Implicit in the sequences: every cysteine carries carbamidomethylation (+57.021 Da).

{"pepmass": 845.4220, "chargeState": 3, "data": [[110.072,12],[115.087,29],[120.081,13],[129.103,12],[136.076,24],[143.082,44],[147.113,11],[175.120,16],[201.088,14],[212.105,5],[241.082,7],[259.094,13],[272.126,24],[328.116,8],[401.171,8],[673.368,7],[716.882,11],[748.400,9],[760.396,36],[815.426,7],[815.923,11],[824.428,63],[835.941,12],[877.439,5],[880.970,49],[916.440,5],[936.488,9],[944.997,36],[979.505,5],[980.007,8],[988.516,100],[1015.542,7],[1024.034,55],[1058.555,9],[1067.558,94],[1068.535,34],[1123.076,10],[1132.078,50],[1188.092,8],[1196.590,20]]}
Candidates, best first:
- AAEESASQIQSSAQRLETQVSASR [0.99]
PTMs: none; Calculated mass: 2533.2368 Da; Error: +2.9 ppm; Bond coverage: 14 of 23; Taxon: Homo sapiens
Interpreted peaks: {"115.087": "a2", "143.082": "b2", "175.120": "y1", "201.088": "int(AE)", "241.082": "int(EE-H2O)", "259.094": "int(EE)", "272.126": "b3", "401.171": "b4", "673.368": "y12 2+", "716.882": "y13 2+", "748.400": "y7", "760.396": "y14 2+", "815.426": "y15-H2O 2+", "815.923": "y15-NH3 2+", "824.428": "y15 2+", "877.439": "y8", "880.970": "y16 2+", "936.488": "y17-NH3 2+", "944.997": "y17 2+", "979.505": "y18-H2O 2+", "980.007": "y18-NH3 2+", "988.516": "y18 2+", "1024.034": "y19 2+", "1058.555": "y20-H2O 2+", "1067.558": "y20 2+", "1123.076": "y21-H2O 2+", "1132.078": "y21 2+", "1188.092": "y22-NH3 2+", "1196.590": "y22 2+"}

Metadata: Species: Homo sapiens. The sample: material: integrin adhesion complexes from keratinocytes; time: 72 h culture; extract: DTBP-crosslinked integrin adhesion complex isolation, in-gel trypsin digestion. Proteins were cut into peptides with trypsin. For these measurements the instrument was Q Exactive HF.